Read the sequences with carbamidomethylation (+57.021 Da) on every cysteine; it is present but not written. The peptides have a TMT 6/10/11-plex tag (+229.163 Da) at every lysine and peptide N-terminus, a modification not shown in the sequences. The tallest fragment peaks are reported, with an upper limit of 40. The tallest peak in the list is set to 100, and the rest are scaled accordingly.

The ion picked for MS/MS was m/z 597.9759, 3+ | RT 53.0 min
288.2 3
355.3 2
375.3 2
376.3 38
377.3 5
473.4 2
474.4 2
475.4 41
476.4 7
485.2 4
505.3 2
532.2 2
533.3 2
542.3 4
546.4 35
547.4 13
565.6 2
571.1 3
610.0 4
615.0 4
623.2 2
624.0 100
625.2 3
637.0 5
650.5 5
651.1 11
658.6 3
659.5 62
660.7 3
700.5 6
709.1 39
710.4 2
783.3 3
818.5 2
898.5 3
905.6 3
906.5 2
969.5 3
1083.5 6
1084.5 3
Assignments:
376.3 y1
475.4 y2
546.4 y3
355.3 y4++
505.3 y7++
783.3 b4
898.5 b5
969.5 b6
485.2 b6++
1083.5 b7
542.3 b7++
624.0 b8++
659.5 b9++
709.1 b10++
651.1 b9-NH3++
547.4 y3 isotope
1084.5 b7 isotope
Candidate peptides:
#1 M[Oxidation]GYWDANYAVK, probability 99%
Formula: C77[13C]8H124N16[15N]2O22S; Intensity explained: 83%; Backbone bonds with an ion: 7 of 10; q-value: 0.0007; Precursor neutral mass: 1790.906 Da

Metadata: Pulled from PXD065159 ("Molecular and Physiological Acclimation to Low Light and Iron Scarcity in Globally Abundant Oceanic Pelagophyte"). The sample material stems from Pelagomonas calceolata. Experimental condition: strain: CCMP1756; material: cells; medium: Aquil synthetic seawater; mixed conditions: iron replete, deplete and resupply at high and low light, day and night, plus pooled reference; fraction: 3. Proteins were cut into peptides with trypsin. The spectra come from LTQ Orbitrap Velos, and fragmentation was by CID. Fragment m/z values are accurate only to about 0.5.